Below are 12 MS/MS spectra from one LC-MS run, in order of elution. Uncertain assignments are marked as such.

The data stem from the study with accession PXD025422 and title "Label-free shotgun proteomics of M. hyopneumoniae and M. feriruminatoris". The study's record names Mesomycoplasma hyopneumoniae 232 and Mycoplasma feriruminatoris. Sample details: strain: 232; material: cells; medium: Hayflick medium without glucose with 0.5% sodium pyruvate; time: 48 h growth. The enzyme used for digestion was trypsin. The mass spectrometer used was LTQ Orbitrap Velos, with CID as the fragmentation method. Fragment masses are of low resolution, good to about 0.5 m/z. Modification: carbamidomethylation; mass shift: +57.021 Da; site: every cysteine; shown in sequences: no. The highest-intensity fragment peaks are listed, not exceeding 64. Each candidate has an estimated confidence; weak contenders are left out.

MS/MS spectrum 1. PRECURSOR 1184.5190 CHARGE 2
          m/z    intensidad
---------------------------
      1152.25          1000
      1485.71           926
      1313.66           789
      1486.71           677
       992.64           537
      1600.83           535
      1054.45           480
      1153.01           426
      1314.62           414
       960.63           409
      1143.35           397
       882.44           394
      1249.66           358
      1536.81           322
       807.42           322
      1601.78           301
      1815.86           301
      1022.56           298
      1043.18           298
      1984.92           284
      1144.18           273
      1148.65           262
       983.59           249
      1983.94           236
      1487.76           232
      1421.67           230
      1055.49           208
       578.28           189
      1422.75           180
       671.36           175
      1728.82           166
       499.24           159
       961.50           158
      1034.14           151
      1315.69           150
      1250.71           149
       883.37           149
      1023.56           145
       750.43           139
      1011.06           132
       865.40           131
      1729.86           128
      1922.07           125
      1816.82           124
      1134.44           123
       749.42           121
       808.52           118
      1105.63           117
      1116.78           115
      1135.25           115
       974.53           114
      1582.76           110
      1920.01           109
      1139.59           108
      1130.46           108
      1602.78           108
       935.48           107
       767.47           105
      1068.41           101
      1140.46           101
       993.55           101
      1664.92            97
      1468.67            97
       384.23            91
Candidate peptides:
1. APNTPASGAN[+0.9840]GDGSM[+15.9949]SQTQSGSTVK selected as M+1: probable
Share of listed intensity explained: 61%; Bond coverage: 12 of 24; Protein: Protease 1 (P15636)
Fragment assignments: 384.23 -> b4; 578.28 -> y6; 749.42 -> b9-H2O; 750.43 -> b9-NH3; 767.47 -> b9; 807.42 -> y8; 808.52 -> y8 iso1; 865.40 -> b10-NH3; 882.44 -> b10; 883.37 -> b10 iso1; 935.48 -> y9; 983.59 -> y21-H2O^2+; 992.64 -> y21^2+; 1022.56 -> y10; 1023.56 -> y10 iso1; 1034.14 -> y22-H2O^2+; 1043.18 -> y22^2+; 1054.45 -> b12; 1055.49 -> b12 iso1; 1139.59 -> y24-H2O^2+; 1148.65 -> y24^2+; 1313.66 -> y13; 1314.62 -> y13 iso1; 1468.67 -> y15-NH3; 1485.71 -> y15; 1486.71 -> y15 iso1; 1582.76 -> y16-H2O; 1600.83 -> y16; 1601.78 -> y16 iso1; 1728.82 -> y18; 1729.86 -> y18 iso1; 1815.86 -> y19; 1816.82 -> y19 iso1; 1983.94 -> y21; 1984.92 -> y21 iso1

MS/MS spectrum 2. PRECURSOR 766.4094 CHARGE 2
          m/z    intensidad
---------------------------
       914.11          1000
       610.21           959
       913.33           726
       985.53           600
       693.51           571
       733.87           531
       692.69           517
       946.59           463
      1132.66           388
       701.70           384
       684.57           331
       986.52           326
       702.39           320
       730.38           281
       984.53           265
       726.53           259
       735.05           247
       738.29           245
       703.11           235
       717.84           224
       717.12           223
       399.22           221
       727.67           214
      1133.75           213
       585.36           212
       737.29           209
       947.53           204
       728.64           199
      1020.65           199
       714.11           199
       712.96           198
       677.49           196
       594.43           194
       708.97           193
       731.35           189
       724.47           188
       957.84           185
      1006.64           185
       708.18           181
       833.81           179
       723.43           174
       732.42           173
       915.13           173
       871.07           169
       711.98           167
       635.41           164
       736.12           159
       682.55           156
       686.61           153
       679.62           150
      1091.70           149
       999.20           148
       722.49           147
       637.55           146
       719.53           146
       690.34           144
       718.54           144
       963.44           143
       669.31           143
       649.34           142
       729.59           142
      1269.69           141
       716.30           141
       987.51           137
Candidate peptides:
1. KLNNDGYTLIHDK selected as M+1: probable
Share of listed intensity explained: 13%; Bond coverage: 4 of 12; Protein: Uncharacterized protein (mhp493, Q600G2)
Fragment assignments: 399.22 -> y3; 585.36 -> b5; 726.53 -> y6; 946.59 -> y8; 947.53 -> y8 iso1; 1132.66 -> b10; 1133.75 -> b10 iso1; 1269.69 -> b11

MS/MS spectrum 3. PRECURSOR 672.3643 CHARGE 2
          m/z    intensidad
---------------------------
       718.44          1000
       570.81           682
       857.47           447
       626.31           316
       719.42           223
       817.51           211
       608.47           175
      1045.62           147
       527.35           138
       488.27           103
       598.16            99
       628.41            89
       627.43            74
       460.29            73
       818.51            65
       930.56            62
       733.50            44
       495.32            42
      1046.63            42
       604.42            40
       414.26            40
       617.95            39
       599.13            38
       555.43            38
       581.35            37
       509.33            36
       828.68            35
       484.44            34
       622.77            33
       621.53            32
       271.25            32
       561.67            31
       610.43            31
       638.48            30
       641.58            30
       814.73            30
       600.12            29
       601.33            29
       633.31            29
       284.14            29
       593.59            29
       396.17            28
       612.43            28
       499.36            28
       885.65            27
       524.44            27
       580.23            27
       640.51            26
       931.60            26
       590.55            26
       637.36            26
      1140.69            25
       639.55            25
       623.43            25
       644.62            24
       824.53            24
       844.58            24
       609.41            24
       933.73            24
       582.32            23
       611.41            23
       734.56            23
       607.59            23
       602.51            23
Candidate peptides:
1. AAGVN[+0.9840]LVPSSTGAAK: probable
Share of listed intensity explained: 50%; Bond coverage: 4 of 14; Protein: Glyceraldehyde-3-phosphate dehydrogenase (gap, Q602B4)
Fragment assignments: 396.17 -> b5-H2O; 414.26 -> b5; 499.36 -> a6; 509.33 -> b6-H2O; 527.35 -> b6; 604.42 -> y7-NH3; 608.47 -> b7-H2O; 626.31 -> b7; 627.43 -> b7 iso1; 718.44 -> y8; 719.42 -> y8 iso1; 817.51 -> y9; 818.51 -> y9 iso1; 930.56 -> y10; 931.60 -> y10 iso1; 1045.62 -> y11; 1046.63 -> y11 iso1

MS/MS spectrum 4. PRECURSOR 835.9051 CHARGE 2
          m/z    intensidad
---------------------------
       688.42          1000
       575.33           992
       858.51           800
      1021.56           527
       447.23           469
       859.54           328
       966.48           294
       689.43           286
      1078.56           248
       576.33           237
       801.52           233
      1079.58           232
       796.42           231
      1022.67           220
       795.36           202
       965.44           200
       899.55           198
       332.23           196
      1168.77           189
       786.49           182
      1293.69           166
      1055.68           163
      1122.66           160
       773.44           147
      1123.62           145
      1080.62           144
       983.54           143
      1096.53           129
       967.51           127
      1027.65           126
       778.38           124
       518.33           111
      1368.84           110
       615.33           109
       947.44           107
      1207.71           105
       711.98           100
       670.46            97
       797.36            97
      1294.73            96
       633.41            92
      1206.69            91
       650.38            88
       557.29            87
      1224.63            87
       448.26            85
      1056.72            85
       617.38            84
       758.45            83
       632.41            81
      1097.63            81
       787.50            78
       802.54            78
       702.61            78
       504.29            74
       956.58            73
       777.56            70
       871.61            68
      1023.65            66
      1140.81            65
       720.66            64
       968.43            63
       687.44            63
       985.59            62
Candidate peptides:
1. FTEGNTYGIIGAN[+0.9840]GAGK: probable
Share of listed intensity explained: 71%; Bond coverage: 11 of 16; Protein: ABC transporter ATP binding protein (mhp171, Q601N1)
Fragment assignments: 332.23 -> y4; 447.23 -> y5; 448.26 -> y5 iso1; 518.33 -> y6; 557.29 -> y7-H2O; 575.33 -> y7; 576.33 -> y7 iso1; 650.38 -> b6; 688.42 -> y8; 689.43 -> y8 iso1; 711.98 -> y15^2+; 795.36 -> b7-H2O; 796.42 -> b7-NH3; 797.36 -> b7-NH3 iso1; 801.52 -> y9; 802.54 -> y9 iso1; 858.51 -> y10; 859.54 -> y10 iso1; 965.44 -> b9-H2O; 966.48 -> b9-NH3; 967.51 -> b9-NH3 iso1; 983.54 -> b9; 1021.56 -> y11; 1022.67 -> y11 iso1; 1078.56 -> b10-H2O; 1096.53 -> b10; 1097.63 -> b10 iso1; 1122.66 -> y12; 1206.69 -> b12-H2O; 1224.63 -> b12; 1293.69 -> y14; 1294.73 -> y14 iso1

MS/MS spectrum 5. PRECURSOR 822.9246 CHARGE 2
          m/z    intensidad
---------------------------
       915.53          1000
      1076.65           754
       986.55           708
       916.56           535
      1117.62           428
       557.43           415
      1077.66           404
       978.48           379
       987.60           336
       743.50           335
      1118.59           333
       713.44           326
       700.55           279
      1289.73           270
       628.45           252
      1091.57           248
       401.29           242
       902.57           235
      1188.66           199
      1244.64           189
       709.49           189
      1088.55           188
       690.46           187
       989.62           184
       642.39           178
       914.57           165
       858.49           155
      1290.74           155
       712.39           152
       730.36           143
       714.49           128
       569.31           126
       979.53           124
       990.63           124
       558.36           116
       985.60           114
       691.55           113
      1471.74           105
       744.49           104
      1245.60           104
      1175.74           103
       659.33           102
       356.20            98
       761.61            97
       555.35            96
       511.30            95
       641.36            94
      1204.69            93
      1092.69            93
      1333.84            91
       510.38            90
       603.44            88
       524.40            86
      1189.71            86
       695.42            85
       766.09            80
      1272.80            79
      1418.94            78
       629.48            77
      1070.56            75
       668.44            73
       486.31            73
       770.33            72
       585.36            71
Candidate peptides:
1. NLQTAMAGDN[+0.9840]AGVLLR: secure
Share of listed intensity explained: 65%; Bond coverage: 12 of 15; Protein: Elongation factor Tu (tuf, Q600B6)
Fragment assignments: 356.20 -> b3; 401.29 -> y3; 510.38 -> b5-H2O; 511.30 -> b5-NH3; 557.43 -> y5; 558.36 -> y5 iso1; 628.45 -> y6; 629.48 -> y6 iso1; 641.36 -> b6-H2O; 642.39 -> b6-NH3; 659.33 -> b6; 709.49 -> y14^2+; 712.39 -> b7-H2O; 713.44 -> b7-NH3; 714.49 -> b7-NH3 iso1; 730.36 -> b7; 743.50 -> y7; 744.49 -> y7 iso1; 766.09 -> y15^2+; 770.33 -> b8-NH3; 858.49 -> y8; 902.57 -> b9; 915.53 -> y9; 916.56 -> y9 iso1; 986.55 -> y10; 987.60 -> y10 iso1; 1070.56 -> b11-H2O; 1088.55 -> b11; 1117.62 -> y11; 1118.59 -> y11 iso1; 1188.66 -> y12; 1189.71 -> y12 iso1; 1244.64 -> b13; 1245.60 -> b13 iso1; 1272.80 -> y13-NH3; 1289.73 -> y13; 1290.74 -> y13 iso1

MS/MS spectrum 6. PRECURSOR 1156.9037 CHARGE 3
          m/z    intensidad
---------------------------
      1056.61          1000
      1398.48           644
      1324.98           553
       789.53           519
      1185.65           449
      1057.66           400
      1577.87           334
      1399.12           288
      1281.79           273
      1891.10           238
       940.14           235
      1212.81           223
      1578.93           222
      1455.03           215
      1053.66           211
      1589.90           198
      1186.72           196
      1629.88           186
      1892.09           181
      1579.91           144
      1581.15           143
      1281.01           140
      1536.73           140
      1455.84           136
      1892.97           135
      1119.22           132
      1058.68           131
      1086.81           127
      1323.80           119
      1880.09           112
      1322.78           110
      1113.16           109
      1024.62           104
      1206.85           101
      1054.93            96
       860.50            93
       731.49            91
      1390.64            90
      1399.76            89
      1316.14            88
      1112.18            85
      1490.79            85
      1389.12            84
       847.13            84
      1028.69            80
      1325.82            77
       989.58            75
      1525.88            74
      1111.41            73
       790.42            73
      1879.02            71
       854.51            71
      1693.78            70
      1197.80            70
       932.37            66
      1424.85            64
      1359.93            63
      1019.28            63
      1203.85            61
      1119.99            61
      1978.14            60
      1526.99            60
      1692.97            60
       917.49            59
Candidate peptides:
1. LPVSYIFSHDSLMVGEDGPTHEPVEQLAMLR selected as M+1: secure
Share of listed intensity explained: 69%; Bond coverage: 20 of 30; Protein: transketolase (tktA, Q600M4)
Fragment assignments: 731.49 -> y6; 789.53 -> y14^2+; 847.13 -> y15^2+; 854.51 -> y23^3+; 860.50 -> y7; 940.14 -> y17^2+; 989.58 -> y18^2+; 1024.62 -> y27^3+; 1053.66 -> y28^3+; 1054.93 -> y19^2+ or b29-H2O^3+; 1056.61 -> y9; 1057.66 -> y9 iso1; 1086.81 -> y29^3+; 1111.41 -> y20^2+; 1119.22 -> y30^3+; 1185.65 -> y10; 1186.72 -> y10 iso1; 1197.80 -> b22-H2O^2+; 1203.85 -> y22-H2O^2+; 1206.85 -> b22^2+; 1212.81 -> y22^2+; 1281.01 -> y23^2+; 1322.78 -> y11; 1324.98 -> y24^2+; 1359.93 -> b12; 1398.48 -> y25^2+; 1455.03 -> y26^2+; 1490.79 -> b13; 1536.73 -> y27^2+; 1577.87 -> y14; 1578.93 -> y14 iso1; 1589.90 -> b14; 1692.97 -> y15; 1693.78 -> y15 iso1; 1879.02 -> y17; 1978.14 -> y18

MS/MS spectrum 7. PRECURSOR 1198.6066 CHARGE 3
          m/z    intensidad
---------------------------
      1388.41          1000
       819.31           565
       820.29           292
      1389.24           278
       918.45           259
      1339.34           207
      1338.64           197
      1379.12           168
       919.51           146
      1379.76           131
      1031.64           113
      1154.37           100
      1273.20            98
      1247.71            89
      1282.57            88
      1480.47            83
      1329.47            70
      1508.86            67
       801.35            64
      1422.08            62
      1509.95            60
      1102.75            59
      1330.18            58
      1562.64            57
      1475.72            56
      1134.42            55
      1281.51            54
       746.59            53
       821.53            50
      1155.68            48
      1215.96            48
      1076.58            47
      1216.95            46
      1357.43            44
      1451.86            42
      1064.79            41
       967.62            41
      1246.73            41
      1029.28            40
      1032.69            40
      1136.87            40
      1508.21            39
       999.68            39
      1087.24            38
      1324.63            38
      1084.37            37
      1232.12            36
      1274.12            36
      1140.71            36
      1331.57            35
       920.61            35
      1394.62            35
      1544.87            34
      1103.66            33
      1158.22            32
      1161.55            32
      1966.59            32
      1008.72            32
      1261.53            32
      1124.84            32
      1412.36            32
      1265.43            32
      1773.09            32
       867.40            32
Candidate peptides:
1. EILDSRGN[+0.9840]PTIQVDVYTLAGGFGSAIVPSGASTGSR: outside chance
2. EILDSRGNPTIQ[+0.9840]VDVYTLAGGFGSAIVPSGASTGSR: outside chance
Positional isomers that this scan does not fully resolve.
Fragment assignments (first sequence): 801.35 -> y9-H2O; 819.31 -> y9; 820.29 -> y9 iso1; 918.45 -> y10; 919.51 -> y10 iso1; 1008.72 -> b18^2+; 1031.64 -> y11; 1032.69 -> y11 iso1; 1102.75 -> y12; 1103.66 -> y12 iso1; 1273.20 -> b25-H2O^2+; 1282.57 -> b25^2+; 1338.64 -> b26^2+; 1379.12 -> b27-H2O^2+; 1388.41 -> b27^2+; 1412.36 -> y29^2+; 1480.47 -> b29^2+; 1508.86 -> b30^2+

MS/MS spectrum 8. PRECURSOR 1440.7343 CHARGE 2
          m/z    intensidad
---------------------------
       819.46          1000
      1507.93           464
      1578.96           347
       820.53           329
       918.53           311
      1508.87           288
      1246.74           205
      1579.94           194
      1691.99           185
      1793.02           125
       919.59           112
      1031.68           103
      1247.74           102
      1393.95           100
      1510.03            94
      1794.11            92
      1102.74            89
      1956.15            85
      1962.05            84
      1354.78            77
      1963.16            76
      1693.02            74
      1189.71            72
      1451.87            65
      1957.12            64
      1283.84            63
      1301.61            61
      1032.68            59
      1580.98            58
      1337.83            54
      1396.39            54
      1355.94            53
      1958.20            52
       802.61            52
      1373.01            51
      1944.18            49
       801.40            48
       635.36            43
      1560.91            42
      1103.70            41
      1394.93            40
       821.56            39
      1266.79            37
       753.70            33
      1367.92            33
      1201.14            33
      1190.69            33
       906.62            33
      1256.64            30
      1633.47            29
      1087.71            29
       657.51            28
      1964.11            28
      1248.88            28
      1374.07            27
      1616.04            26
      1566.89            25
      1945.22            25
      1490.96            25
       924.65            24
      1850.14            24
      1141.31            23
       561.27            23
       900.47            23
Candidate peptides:
1. GNPTIQVDVYTLAGGFGSAIVPSGASTGSR selected as M+1: probable
Share of listed intensity explained: 81%; Bond coverage: 13 of 29; Protein: Enolase (eno, Q601S2)
Fragment assignments: 635.36 -> y7; 801.40 -> y9-H2O; 819.46 -> y9; 820.53 -> y9 iso1; 900.47 -> y10-H2O; 906.62 -> b9-H2O; 918.53 -> y10; 919.59 -> y10 iso1; 924.65 -> b9; 1031.68 -> y11; 1032.68 -> y11 iso1; 1087.71 -> b10; 1102.74 -> y12; 1103.70 -> y12 iso1; 1189.71 -> y13; 1190.69 -> y13 iso1; 1246.74 -> y14; 1247.74 -> y14 iso1; 1283.84 -> b12-H2O; 1393.95 -> y15; 1394.93 -> y15 iso1; 1507.93 -> y17; 1508.87 -> y17 iso1; 1560.91 -> y18-H2O; 1578.96 -> y18; 1579.94 -> y18 iso1; 1616.04 -> b16-H2O; 1691.99 -> y19; 1693.02 -> y19 iso1; 1793.02 -> y20; 1794.11 -> y20 iso1; 1944.18 -> b20-H2O; 1956.15 -> y21; 1957.12 -> y21 iso1; 1962.05 -> b20; 1963.16 -> b20 iso1

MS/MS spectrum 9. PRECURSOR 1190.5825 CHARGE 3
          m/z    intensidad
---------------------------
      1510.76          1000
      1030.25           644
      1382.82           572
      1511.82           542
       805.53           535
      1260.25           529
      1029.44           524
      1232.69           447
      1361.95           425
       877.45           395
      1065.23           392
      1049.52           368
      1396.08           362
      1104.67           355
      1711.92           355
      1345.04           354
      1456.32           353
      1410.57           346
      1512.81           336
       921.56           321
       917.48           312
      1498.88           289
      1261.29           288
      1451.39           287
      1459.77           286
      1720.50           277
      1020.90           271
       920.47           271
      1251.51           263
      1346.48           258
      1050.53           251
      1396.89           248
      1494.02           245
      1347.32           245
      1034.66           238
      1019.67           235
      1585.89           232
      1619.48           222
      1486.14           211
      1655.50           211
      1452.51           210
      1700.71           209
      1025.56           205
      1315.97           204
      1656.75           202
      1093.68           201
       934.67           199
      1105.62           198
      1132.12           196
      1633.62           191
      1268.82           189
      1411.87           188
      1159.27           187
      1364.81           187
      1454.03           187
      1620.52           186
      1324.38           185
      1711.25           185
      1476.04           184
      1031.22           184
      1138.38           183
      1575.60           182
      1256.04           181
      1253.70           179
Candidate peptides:
1. KSGFETQVGDEGGFAPNFNSHEQALDFLVDAIK selected as M+2: uncertain
2. KSGFETQVGDEGGFAPNFN[+0.9840]SHEQALDFLVDAIK selected as M+1: outside chance
3. KSGFETQVGDEGGFAPN[+0.9840]FNSHEQALDFLVDAIK selected as M+1: outside chance
4. KSGFETQ[+0.9840]VGDEGGFAPNFNSHEQALDFLVDAIK selected as M+1: outside chance
A deamidated peptide is hard to tell from a heavier isotope of the unmodified one.
Protein: Enolase (eno, Q601S2)
Fragment assignments (first sequence): 805.53 -> y7; 877.45 -> b8; 917.48 -> b9-NH3; 920.47 -> y8; 1029.44 -> y18^2+; 1049.52 -> b10; 1050.53 -> b10 iso1; 1065.23 -> y19^2+; 1104.67 -> y10; 1105.62 -> y10 iso1; 1232.69 -> y11; 1260.25 -> y23^2+; 1346.48 -> y25^2+; 1361.95 -> y12; 1396.08 -> y26^2+; 1459.77 -> y27^2+; 1498.88 -> y13; 1510.76 -> b15; 1511.82 -> b15 iso1; 1585.89 -> y14; 1619.48 -> b30^2+; 1711.25 -> b32^2+ or y32-H2O^2+; 1720.50 -> y32^2+

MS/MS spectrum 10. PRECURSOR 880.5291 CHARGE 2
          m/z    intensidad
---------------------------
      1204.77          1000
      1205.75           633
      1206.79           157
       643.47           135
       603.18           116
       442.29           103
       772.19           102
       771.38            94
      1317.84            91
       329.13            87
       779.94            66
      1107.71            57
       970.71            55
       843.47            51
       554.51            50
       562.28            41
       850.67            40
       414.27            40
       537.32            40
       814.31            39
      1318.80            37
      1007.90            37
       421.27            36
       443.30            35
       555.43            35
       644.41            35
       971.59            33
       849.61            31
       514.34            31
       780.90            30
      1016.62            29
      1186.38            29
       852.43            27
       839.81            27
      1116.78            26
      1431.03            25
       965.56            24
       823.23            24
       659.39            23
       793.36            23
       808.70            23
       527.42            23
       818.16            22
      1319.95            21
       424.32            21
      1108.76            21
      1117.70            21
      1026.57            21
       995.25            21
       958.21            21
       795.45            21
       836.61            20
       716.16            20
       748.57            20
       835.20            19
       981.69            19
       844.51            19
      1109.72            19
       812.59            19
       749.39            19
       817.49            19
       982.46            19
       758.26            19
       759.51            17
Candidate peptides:
1. TVQIIPHVIDEIILR selected as M+1: secure
Share of listed intensity explained: 70%; Bond coverage: 7 of 14; Protein: CTP synthase (glutamine hydrolyzing) (pyrG, Q601V1)
Fragment assignments: 329.13 -> b3; 414.27 -> a4; 424.32 -> b4-H2O; 442.29 -> b4; 443.30 -> b4 iso1; 514.34 -> y4; 527.42 -> a5; 537.32 -> b5-H2O; 554.51 -> y9^2+; 555.43 -> b5; 603.18 -> y10^2+; 643.47 -> y5; 644.41 -> y5 iso1; 771.38 -> b7-H2O or y13-H2O^2+; 970.71 -> y8; 971.59 -> y8 iso1; 1107.71 -> y9; 1108.76 -> y9 iso1; 1116.78 -> b10; 1117.70 -> b10 iso1; 1204.77 -> y10; 1205.75 -> y10 iso1; 1317.84 -> y11; 1318.80 -> y11 iso1; 1431.03 -> y12

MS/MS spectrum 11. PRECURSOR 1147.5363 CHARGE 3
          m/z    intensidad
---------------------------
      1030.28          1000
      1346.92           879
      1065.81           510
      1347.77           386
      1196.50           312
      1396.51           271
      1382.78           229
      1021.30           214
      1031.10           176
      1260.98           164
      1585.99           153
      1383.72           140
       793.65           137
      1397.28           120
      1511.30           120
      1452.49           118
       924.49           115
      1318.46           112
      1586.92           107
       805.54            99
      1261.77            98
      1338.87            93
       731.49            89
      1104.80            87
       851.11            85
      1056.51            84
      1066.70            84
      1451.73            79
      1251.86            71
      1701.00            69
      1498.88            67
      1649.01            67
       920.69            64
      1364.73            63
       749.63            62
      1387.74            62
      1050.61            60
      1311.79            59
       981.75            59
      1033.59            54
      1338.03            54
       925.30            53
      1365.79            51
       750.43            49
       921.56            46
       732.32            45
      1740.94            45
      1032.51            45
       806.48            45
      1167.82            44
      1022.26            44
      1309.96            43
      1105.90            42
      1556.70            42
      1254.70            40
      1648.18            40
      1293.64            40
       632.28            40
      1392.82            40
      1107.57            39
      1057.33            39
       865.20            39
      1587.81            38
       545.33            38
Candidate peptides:
1. SGFETQVGDEGGFAPNFN[+0.9840]SHEQALDFLVDAIK: uncertain
2. SGFETQVGDEGGFAPNFNSHEQ[+0.9840]ALDFLVDAIK: uncertain
Positional isomers that this scan does not fully resolve.
Protein: Enolase (eno, Q601S2)
Fragment assignments (first sequence): 545.33 -> y5; 731.49 -> b7-H2O; 732.32 -> b7-H2O iso1; 749.63 -> b7; 793.65 -> y14^2+; 805.54 -> y7; 851.11 -> y15^2+; 920.69 -> y8; 924.49 -> y16^2+; 981.75 -> y17^2+; 1021.30 -> y18-H2O^2+; 1030.28 -> y18^2+; 1032.51 -> b10-H2O; 1050.61 -> b10; 1065.81 -> y19^2+; 1104.80 -> y10; 1105.90 -> y10 iso1; 1107.57 -> b11; 1167.82 -> y21^2+; 1196.50 -> y22^2+; 1260.98 -> y23^2+; 1293.64 -> b13-H2O; 1311.79 -> b13; 1318.46 -> y24^2+; 1346.92 -> y25^2+; 1364.73 -> b14-H2O; 1382.78 -> b14; 1383.72 -> b14 iso1; 1396.51 -> y26^2+; 1498.88 -> y13; 1585.99 -> y14; 1586.92 -> y14 iso1; 1648.18 -> b31^2+; 1649.01 -> y30^2+; 1701.00 -> y15; 1740.94 -> b17

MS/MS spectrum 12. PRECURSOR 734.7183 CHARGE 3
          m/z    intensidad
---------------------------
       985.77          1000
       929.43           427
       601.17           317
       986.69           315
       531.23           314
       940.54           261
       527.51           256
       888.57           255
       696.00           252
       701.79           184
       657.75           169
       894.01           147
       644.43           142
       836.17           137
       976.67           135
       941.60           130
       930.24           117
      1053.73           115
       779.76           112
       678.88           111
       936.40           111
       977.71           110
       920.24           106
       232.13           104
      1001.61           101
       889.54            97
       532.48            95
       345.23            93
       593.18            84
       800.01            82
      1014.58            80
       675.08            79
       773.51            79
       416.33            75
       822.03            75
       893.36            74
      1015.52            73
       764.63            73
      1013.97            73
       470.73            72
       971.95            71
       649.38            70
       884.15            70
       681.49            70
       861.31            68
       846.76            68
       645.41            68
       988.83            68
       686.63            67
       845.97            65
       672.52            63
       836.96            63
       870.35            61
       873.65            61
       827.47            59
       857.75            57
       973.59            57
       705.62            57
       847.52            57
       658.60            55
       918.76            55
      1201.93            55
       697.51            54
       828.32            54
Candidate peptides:
1. DARNDSPAIIFIDELDAIGR selected as M+1: favoured
2. DARN[+0.9840]DSPAIIFIDELDAIGR: outside chance
A deamidated peptide is hard to tell from a heavier isotope of the unmodified one.
Protein: ATP-dependent zinc metalloprotease FtsH (ftsH, Q601M7)
Fragment assignments (first sequence): 232.13 -> y2; 345.23 -> y3; 416.33 -> y4; 527.51 -> b10^2+; 531.23 -> y5; 601.17 -> b11^2+; 644.43 -> y6; 645.41 -> y6 iso1; 657.75 -> b12^2+; 773.51 -> y7; 779.76 -> b14^2+; 827.47 -> b8; 836.17 -> b15^2+; 888.57 -> y8; 889.54 -> y8 iso1; 920.24 -> b17-H2O^2+; 929.43 -> b17^2+; 940.54 -> b9; 941.60 -> b9 iso1; 976.67 -> b18-H2O^2+; 985.77 -> b18^2+; 1001.61 -> y9; 1053.73 -> b10